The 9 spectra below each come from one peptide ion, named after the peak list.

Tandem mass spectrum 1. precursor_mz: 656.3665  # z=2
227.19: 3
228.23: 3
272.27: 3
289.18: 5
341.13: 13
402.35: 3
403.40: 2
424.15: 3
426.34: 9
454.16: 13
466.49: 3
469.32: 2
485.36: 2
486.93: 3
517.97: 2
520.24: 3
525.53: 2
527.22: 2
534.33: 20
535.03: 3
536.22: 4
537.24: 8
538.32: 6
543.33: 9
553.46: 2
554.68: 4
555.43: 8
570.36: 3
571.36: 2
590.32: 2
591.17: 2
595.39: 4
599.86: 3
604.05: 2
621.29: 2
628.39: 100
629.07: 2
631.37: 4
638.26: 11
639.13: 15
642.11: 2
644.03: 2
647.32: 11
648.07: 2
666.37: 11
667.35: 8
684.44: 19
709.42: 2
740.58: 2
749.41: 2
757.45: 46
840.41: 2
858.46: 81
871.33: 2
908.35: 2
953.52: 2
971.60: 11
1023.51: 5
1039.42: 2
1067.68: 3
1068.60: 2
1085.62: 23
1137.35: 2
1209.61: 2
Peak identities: 628.39 [y5], 858.46 [y7], 757.45 [y6], 1085.62 [y9], 534.33 [y9-H2O^2+], 684.44 [b6], 341.13 [b3], 454.16 [b4], 647.32 [prec-H2O^2+], 666.37 [b6-H2O], 971.60 [y8], 426.34 [a4], 543.33 [y9^2+], 555.43 [b5], 1023.51 [b9], 289.18 [y2], 1067.68 [y9-H2O], 272.27 [y2-NH3], 402.35 [y3], 227.19 [b2], 599.86 [y10^2+], 840.41 [y7-H2O], 953.52 [y8-H2O]
Sequence: ILNLTEPELNR
Reliability: almost certain
Not ruled out: none in contention
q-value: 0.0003

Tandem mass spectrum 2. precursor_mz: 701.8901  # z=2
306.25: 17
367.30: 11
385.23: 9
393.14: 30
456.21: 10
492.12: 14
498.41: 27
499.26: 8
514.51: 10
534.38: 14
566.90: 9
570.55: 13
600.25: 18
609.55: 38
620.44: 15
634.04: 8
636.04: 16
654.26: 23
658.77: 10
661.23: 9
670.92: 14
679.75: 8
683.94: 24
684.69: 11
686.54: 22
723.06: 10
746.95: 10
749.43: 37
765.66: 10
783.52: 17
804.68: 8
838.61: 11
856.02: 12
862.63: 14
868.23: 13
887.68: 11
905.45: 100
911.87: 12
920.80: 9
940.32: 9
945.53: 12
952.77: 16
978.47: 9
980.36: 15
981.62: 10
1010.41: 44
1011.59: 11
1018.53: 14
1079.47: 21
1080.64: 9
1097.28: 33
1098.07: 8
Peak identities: 905.45 [y8], 1010.41 [b10], 609.55 [y11^2+], 749.43 [y6], 393.14 [y3], 498.41 [b5], 654.26 [b7], 783.52 [b8], 306.25 [y2], 620.44 [y5], 492.12 [y4], 1018.53 [y9], 1011.59 [b10 isotope], 367.30 [b4-H2O], 385.23 [b4], 499.26 [b5 isotope]
Sequence: ALSLIGVEQVSMR
Reliability: almost certain
Not ruled out: none in contention
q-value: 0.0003

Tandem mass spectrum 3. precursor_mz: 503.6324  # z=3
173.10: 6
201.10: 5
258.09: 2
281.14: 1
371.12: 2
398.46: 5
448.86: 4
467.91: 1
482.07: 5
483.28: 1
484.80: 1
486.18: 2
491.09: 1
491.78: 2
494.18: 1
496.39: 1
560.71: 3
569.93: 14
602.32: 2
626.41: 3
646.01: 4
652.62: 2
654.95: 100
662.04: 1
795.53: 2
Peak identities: 654.95 [y12^2+], 569.93 [y10^2+], 173.10 [a2], 201.10 [b2], 398.46 [y7^2+], 646.01 [y12-H2O^2+], 448.86 [y8^2+], 560.71 [y10-H2O^2+], 626.41 [y11^2+]
Sequence: SLGLELTPLHTSIK
Reliability: highly likely
Not ruled out: none in contention
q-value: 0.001

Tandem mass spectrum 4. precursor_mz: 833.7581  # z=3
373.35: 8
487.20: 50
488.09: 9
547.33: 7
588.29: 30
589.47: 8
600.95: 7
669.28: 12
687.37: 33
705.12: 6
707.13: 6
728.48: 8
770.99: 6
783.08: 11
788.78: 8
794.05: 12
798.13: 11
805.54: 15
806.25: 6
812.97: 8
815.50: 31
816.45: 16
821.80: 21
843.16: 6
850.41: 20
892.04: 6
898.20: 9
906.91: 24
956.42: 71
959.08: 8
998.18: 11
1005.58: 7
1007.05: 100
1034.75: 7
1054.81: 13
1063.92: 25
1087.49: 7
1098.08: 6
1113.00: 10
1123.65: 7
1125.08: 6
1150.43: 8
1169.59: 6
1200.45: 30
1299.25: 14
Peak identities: 1007.05 [b19^2+], 956.42 [b18^2+], 487.20 [y4], 687.37 [y6], 588.29 [y5], 1200.45 [y11 or b11], 1063.92 [b20^2+], 906.91 [b17^2+], 850.41 [b16^2+], 1054.81 [b20-H2O^2+], 794.05 [b15^2+], 669.28 [y6-H2O], 998.18 [b19-H2O^2+], 1113.00 [b21^2+], 488.09 [y4 isotope], 589.47 [y5 isotope], 1087.49 [b10], 1125.08 [y21-H2O^2+], 707.13 [y13^2+], 770.99 [y14^2+], 843.16 [b8-NH3]
Sequence: MTAEIGEQVQIVGDDLLVTNPTR
Reliability: highly likely
Not ruled out: none in contention
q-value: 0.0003

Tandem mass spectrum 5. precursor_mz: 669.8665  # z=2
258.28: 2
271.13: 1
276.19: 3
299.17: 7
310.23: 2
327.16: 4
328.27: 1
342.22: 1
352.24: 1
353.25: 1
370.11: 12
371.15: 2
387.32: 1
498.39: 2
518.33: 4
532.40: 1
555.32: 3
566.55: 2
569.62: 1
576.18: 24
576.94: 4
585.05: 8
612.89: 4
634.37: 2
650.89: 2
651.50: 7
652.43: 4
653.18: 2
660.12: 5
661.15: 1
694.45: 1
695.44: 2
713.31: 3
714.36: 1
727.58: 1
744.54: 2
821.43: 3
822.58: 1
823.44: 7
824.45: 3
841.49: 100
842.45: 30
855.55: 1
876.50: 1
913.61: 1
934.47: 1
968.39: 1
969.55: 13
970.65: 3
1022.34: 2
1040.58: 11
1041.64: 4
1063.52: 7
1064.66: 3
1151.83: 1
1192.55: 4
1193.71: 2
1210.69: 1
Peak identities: 841.49 [y7], 842.45 [y7 isotope], 576.18 [y10-H2O^2+ or y10-NH3^2+], 969.55 [y8], 370.11 [b4], 1040.58 [y9], 585.05 [y10^2+], 299.17 [b3], 823.44 [y7-H2O], 1063.52 [b10], 518.33 [y4], 1041.64 [y9 isotope], 1192.55 [b11], 276.19 [y2], 821.43 [b8], 970.65 [y8 isotope], 1064.66 [b10 isotope], 634.37 [y11^2+], 1193.71 [b11 isotope], 498.39 [b5], 371.15 [b4 isotope], 822.58 [b8 isotope]
Sequence: AVQAKPPELEEK
Reliability: almost certain
Not ruled out: none in contention
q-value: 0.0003

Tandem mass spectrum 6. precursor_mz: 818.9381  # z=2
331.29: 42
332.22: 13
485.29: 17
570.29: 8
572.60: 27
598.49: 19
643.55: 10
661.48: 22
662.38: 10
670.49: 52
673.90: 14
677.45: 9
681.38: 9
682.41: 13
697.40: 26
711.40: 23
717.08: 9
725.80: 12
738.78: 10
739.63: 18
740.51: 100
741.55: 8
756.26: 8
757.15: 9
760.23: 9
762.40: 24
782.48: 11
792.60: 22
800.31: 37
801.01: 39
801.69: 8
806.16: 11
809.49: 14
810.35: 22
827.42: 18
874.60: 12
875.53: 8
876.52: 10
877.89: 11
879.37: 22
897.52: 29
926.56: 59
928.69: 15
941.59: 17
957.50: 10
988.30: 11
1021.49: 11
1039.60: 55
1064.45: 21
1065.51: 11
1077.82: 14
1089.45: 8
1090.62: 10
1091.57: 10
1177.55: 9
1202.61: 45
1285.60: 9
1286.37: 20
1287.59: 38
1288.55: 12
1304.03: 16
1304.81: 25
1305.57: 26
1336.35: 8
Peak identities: 740.51 [y6], 926.56 [y8], 1039.60 [y9], 670.49 [y11^2+], 1202.61 [y10], 897.52 [b8], 762.40 [y13^2+], 711.40 [b6], 827.42 [y7], 782.48 [a7], 741.55 [y6 isotope], 570.29 [a5]
Sequence: LPSHYLVSPPEIER
Reliability: almost certain
Not ruled out: none in contention
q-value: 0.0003

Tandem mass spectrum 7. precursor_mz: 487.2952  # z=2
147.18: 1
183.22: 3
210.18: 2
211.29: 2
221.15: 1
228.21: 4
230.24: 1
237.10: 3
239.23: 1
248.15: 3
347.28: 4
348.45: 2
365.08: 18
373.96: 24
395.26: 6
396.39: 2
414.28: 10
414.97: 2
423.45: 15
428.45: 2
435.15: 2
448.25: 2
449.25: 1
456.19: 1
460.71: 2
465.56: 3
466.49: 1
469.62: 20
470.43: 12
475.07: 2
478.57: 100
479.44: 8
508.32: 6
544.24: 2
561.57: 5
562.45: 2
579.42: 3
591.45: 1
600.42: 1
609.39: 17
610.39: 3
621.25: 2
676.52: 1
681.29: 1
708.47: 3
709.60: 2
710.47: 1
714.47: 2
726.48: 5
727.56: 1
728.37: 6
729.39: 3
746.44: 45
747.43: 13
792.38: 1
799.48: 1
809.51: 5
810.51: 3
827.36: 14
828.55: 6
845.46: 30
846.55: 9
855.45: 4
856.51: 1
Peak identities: 478.57 [prec-H2O^2+], 746.44 [y6], 845.46 [y7], 373.96 [y6^2+], 609.39 [y5], 423.45 [y7^2+], 827.36 [b7], 747.43 [y6 isotope], 414.28 [b7^2+ or y7-H2O^2+], 846.55 [y7 isotope], 728.37 [y6-H2O], 395.26 [y3], 508.32 [y4], 726.48 [b6], 809.51 [b7-H2O], 347.28 [b3-H2O], 228.21 [b2], 610.39 [y5 isotope], 248.15 [y2], 579.42 [b5], 708.47 [b6-H2O], 211.29 [b2-NH3], 396.39 [y3 isotope], 727.56 [b6 isotope]
Sequence: KVHTIFTK
Reliability: almost certain
Not ruled out: none in contention
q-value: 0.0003

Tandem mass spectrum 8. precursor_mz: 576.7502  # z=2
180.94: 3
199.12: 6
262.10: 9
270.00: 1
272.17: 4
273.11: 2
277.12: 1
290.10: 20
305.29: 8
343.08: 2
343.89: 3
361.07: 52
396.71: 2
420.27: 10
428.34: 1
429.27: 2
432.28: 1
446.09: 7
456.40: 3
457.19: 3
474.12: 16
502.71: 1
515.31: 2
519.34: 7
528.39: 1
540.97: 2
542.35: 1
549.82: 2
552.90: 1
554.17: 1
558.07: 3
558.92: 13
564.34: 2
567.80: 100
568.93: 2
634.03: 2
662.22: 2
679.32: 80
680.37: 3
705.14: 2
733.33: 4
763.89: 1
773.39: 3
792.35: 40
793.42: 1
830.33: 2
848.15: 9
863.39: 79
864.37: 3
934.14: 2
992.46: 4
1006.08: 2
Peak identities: 567.80 [prec-H2O^2+], 679.32 [y6], 863.39 [y8], 361.07 [b3], 792.35 [y7], 290.10 [b2], 474.12 [b4], 420.27 [y4], 262.10 [a2], 848.15 [b7], 305.29 [y3], 519.34 [y5], 446.09 [a4], 733.33 [b6], 992.46 [y9], 272.17 [b2-H2O], 680.37 [y6 isotope], 457.19 [b4-NH3], 864.37 [y8 isotope], 793.42 [y7 isotope]
Sequence: C(+57.02)EAIC(+57.02)VDGTK
Reliability: almost certain
Not ruled out: none in contention
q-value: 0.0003

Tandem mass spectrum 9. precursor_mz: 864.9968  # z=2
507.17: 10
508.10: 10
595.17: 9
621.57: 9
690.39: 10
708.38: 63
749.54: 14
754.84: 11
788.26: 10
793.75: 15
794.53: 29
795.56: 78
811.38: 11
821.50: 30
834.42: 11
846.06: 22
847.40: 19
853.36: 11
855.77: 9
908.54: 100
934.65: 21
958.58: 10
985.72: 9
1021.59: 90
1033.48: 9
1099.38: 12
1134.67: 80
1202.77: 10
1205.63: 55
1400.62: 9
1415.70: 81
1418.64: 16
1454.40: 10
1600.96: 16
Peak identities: 908.54 [y8], 1021.59 [y9], 1415.70 [y13], 1134.67 [y10], 795.56 [y7], 708.38 [y6], 1205.63 [y11], 821.50 [b8], 934.65 [b9], 1600.96 [y15], 690.39 [y6-H2O or b7-H2O], 507.17 [b5-NH3], 855.77 [prec-H2O^2+]
Sequence: KANPIALLLSSAMMLR
Reliability: almost certain
Not ruled out: none in contention
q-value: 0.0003

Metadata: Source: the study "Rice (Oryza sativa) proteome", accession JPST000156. The analysed material came from Oryza sativa. Shotgun proteogenomics of undifferentiated cultured rice cells to build a proteome database that maps peptides to the rice genome and finds novel gene features. Tryptic digests were analysed unfractionated or after strong cation exchange or isoelectric focusing fractionation. Proteolytic enzyme: trypsin. Which instrument? LTQ Orbitrap. Fragments were measured at unit resolution, so match them within 0.5 m/z.